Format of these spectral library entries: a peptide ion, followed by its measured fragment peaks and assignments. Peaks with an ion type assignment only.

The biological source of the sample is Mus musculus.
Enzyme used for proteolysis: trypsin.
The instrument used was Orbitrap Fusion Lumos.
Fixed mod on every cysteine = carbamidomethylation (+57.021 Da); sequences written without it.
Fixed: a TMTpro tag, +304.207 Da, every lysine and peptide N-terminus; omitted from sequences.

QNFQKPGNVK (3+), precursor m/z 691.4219
[305.216,55.4] "whole tag"
[405.281,6.1] "a1"
[433.276,20.9] "b1"
[451.322,53.9] "y1"
[547.318,20.0] "b2"
[550.389,8.3] "y2"
[627.877,15.3] "b5^2"
[666.394,13.1] "a3"
[694.388,18.3] "b3"
[721.456,11.3] "y4"
[818.509,100.0] "y5"
Certainty: 99%

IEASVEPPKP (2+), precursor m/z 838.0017
[305.216,46.4] "whole tag"
[390.306,14.1] "a1"
[418.301,26.7] "b1"
[530.361,7.3] "y2-18"
[547.345,28.7] "b2"
[548.376,23.6] "y2"
[590.381,8.9] "a3"
[618.381,22.7] "b3"
[627.419,28.3] "y3-18"
[645.432,37.5] "y3"
[687.399,8.3] "b4-18"
[705.413,45.6] "b4"
[742.482,100.0] "y4"
[776.489,10.5] "a5"
[780.464,6.6] "b9^2"
[786.468,13.4] "b5-18"
[804.485,18.0] "b5"
[853.505,6.7] "y5-18"
[933.528,56.0] "b6"
Certainty: 99%

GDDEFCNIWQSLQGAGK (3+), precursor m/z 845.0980
[101.071,19.1] "imm. Q"
[120.081,45.6] "imm. F"
[159.093,52.9] "imm. W"
[451.319,19.5] "y1"
[508.347,58.4] "y2"
[579.380,16.2] "y3"
[592.293,20.6] "b3"
[636.406,75.7] "y4"
[721.332,100.0] "b4"
[764.459,31.3] "y5"
[833.430,16.3] "y12^2"
[868.409,55.2] "b5"
[1028.428,21.4] "b6"
[1142.485,58.6] "b7"
[1255.560,36.2] "b8"
Certainty: 99%